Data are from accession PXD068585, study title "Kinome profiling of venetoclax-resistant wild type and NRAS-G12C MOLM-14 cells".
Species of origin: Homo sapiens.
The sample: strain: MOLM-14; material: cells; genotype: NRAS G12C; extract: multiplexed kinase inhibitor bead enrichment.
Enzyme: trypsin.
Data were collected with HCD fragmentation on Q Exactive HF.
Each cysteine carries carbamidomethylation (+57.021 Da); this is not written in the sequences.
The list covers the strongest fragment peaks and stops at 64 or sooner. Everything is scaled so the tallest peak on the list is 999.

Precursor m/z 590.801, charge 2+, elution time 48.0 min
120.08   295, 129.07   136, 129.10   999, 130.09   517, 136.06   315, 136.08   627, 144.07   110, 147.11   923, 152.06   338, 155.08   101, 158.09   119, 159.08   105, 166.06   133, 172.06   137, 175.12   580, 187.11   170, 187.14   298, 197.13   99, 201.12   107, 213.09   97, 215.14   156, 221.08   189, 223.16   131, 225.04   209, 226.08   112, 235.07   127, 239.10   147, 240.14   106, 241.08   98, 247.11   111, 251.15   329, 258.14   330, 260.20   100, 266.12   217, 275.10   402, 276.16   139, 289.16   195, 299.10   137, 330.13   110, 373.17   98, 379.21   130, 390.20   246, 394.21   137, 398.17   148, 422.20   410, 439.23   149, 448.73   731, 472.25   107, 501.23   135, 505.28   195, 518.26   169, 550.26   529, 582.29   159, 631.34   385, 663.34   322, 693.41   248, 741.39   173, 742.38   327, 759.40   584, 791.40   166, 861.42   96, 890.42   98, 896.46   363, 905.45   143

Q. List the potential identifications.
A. (+42.01)-ELHQLQNEK
ID confidence: 0.90

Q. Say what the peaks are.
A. y1-H2O at 129.10 | y1-NH3 at 130.09 | a1 at 144.07 | y1 at 147.11 | b1 at 172.06 | internal-LH-CO at 223.16 | internal-LH at 251.15 | y2-H2O at 258.14 | internal-HQ at 266.12 | y2 at 276.16 | y3-NH3 at 373.17 | internal-LHQ at 379.21 | y3 at 390.20 | a3 at 394.21 | b3 at 422.20 | y7(2+) at 448.73 | y4-NH3 at 501.23 | y8(2+) at 505.28 | y4 at 518.26 | b4 at 550.26 | precursor-NH3(2+) at 582.29 | y5 at 631.34 | b5 at 663.34 | y6-H2O at 741.39 | y6-NH3 at 742.38 | y6 at 759.40 | b6 at 791.40 | y7 at 896.46 | b7 at 905.45

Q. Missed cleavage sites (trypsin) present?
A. No.

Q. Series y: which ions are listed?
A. y1, y2, y3, y4, y5, y6, y7 and y8.

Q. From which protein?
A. STE20-like serine/threonine-protein kinase (SLK, Q9H2G2), residues 1144 to 1152.